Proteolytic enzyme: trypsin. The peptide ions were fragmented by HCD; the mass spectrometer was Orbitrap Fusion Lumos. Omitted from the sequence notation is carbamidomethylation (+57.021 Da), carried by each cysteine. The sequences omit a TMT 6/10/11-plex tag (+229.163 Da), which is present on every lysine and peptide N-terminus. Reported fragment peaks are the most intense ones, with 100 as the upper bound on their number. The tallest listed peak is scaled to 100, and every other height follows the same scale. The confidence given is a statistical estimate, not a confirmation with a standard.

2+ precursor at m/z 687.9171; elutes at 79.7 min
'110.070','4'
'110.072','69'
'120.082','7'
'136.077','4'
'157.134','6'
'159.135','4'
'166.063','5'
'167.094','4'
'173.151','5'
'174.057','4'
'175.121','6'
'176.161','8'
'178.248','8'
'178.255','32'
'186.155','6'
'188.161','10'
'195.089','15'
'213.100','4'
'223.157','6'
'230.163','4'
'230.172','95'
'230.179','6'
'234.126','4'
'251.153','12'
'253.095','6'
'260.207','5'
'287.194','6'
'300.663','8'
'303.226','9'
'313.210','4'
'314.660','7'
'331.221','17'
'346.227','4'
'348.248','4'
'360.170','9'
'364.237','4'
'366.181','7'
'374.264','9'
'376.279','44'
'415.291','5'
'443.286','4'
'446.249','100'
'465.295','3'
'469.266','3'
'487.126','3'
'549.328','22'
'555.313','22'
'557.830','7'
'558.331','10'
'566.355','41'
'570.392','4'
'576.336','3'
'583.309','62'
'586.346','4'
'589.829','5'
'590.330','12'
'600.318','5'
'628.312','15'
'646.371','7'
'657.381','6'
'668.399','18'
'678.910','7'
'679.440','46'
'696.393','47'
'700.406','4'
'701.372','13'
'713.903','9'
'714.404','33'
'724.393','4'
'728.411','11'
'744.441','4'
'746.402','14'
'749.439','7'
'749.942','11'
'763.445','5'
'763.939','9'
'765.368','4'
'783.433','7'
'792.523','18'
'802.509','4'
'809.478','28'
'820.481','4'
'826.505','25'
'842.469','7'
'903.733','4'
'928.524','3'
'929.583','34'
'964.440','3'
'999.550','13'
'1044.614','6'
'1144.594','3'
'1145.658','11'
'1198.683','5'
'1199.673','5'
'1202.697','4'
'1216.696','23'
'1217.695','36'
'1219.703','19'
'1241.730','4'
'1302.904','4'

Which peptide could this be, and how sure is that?
TDHLLW[Trp->Kynurenin]K (90%)

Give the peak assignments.
b2 446.25 | cleaved tag 230.17 | Imm-H 110.07 | b3 583.31 | b4 696.39 | y3 679.44 | y1 376.28 | y2 566.36 | y5 929.58 | b5 809.48 | y2-NH3 549.33 | a3 555.31 | y4 792.52 | a4 668.40 | b1 331.22 | b6 999.55 | internal-HL 251.15 | a1 303.23 | internal-DHL 366.18 | p-H2O++ 678.91 | y6 1044.61 | internal-HL-CO 223.16 | internal-DH 253.10 | internal-HLL 364.24 | y5++ 465.30

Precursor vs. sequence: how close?
That is an error of +9.0 ppm, since the calculated m/z is 687.9109.

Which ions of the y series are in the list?
y1, y2, y3, y4, y5 and y6.

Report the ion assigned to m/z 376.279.
m/z 376.279 represents y1, namely the last residue (K), charge 1+.

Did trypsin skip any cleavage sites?
None present.